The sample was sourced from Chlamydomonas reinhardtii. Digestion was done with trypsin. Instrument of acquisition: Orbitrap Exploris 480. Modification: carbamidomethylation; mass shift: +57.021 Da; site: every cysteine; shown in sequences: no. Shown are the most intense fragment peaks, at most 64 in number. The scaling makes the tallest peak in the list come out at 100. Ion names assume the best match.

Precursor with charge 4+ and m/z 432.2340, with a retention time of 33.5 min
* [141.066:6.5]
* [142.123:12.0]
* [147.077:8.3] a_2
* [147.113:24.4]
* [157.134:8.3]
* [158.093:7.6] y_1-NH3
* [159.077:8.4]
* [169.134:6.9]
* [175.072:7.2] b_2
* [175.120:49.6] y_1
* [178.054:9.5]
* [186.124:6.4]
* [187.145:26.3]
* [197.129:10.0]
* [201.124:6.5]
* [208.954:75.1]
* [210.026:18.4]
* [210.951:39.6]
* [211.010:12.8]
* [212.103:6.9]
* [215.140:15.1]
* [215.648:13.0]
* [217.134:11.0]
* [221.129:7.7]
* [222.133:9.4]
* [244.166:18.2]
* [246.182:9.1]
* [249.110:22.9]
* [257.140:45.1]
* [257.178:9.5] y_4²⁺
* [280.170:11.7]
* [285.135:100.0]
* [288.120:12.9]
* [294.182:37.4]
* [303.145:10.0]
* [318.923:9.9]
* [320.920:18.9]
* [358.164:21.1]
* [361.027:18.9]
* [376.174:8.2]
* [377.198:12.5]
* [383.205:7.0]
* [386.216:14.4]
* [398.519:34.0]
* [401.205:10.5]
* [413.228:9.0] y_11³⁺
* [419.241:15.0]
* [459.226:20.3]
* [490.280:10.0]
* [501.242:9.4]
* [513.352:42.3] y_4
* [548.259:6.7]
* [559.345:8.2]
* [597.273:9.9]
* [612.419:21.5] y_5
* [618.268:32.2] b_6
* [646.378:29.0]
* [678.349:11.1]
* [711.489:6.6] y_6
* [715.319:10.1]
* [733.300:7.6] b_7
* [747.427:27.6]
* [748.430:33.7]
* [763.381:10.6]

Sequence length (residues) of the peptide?
Residues: 16.

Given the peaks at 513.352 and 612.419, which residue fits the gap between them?
Subtraction gives 99.067, which matches the residue mass of valine (V) (99.068).

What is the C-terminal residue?
Arginine (R).

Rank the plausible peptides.
SSGKEEDPNAVVPLKR (prob. 99%)

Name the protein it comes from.
Uncharacterized protein (CHLRE_06g303700v5, A0A2K3DR63), residues 84 to 99.

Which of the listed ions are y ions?
y1, y4, y5, y6 and y11.